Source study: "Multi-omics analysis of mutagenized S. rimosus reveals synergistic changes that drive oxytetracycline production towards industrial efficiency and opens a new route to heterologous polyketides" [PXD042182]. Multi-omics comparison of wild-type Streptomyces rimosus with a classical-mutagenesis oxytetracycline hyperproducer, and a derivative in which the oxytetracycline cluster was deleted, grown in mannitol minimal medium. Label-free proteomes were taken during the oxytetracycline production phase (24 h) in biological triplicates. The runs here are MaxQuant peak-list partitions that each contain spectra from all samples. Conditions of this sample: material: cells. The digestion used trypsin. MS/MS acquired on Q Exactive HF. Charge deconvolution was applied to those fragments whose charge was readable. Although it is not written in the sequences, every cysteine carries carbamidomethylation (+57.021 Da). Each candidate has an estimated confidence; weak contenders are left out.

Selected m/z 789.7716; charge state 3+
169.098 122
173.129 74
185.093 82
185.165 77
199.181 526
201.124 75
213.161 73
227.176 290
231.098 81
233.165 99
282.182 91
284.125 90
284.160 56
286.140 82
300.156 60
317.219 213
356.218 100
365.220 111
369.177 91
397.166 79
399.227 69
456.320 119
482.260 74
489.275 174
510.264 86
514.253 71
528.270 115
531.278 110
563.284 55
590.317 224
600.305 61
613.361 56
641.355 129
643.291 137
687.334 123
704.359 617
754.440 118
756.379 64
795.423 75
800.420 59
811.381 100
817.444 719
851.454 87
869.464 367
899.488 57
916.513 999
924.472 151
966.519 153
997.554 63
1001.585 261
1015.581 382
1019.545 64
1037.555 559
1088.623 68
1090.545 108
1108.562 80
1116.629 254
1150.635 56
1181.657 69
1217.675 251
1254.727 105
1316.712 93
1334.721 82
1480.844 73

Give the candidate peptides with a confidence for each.
LIEN[+0.9840]GLLDPALTTVVLNTGDGLK
Estimated probability: 0.98

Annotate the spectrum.
m/z 317.219: y3
m/z 590.317: y6
m/z 704.359: y7
m/z 817.444: y8
m/z 916.513: y9
m/z 1015.581: y10
m/z 1116.629: y11
m/z 1217.675: y12
m/z 227.176: b2
m/z 356.218: b3
m/z 528.270: b5
m/z 641.355: b6
m/z 754.440: b7
m/z 869.464: b8
m/z 966.519: b9
m/z 1037.555: b10
m/z 1150.635: b11
m/z 687.334: y7-NH3
m/z 800.420: y8-NH3
m/z 899.488: y9-NH3
m/z 1480.844: y15-H2O
m/z 851.454: b8-H2O
m/z 1019.545: b10-H2O
m/z 1334.721: b13-H2O
m/z 199.181: a2
m/z 613.361: a6
m/z 169.098: internal-PA
m/z 173.129: internal-TV-CO
m/z 185.165: internal-VL-CO
m/z 201.124: internal-TV
m/z 213.161: internal-VL
m/z 282.182: internal-PAL
m/z 284.125: internal-DPA
m/z 286.140: internal-N[+0.9840]GL
m/z 399.227: internal-N[+0.9840]GLL

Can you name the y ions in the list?
y3, y6, y7, y8, y9, y10, y11 and y12.

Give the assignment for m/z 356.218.
Ion b3 is the peak at m/z 356.218: the first 3 residues (LIE), charge 1+.

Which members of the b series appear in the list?
b2, b3, b5, b6, b7, b8, b9, b10 and b11.